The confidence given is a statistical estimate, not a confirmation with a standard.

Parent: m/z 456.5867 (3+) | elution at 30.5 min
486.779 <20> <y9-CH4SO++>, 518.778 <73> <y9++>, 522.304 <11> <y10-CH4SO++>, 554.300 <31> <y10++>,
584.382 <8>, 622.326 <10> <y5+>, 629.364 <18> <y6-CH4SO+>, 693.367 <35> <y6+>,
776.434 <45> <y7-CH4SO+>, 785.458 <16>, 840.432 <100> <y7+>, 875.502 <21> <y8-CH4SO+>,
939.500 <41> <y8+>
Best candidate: FIAPVFAEM[Oxidation]AKK
Assignment confidence: 0.99
Calculated monoisotopic mass: 1366.7319 Da
Mass error: +4.7 ppm
Bonds covered: 6 of 11
Source protein: Thioredoxin H5 (TRX5, Q39241)
Position in protein: 44-55
Organism: Arabidopsis thaliana
Order not shown by the fragments: F1-I2, E8-K12

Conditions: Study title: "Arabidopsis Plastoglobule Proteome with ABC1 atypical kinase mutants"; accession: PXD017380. The biological source of the sample is Arabidopsis thaliana. Conditions of this sample: strain: Col-0; time: 2.5 weeks growth; medium: soil, 16 hour photoperiod. Protein digestion was performed with trypsin. Instrument = Q Exactive.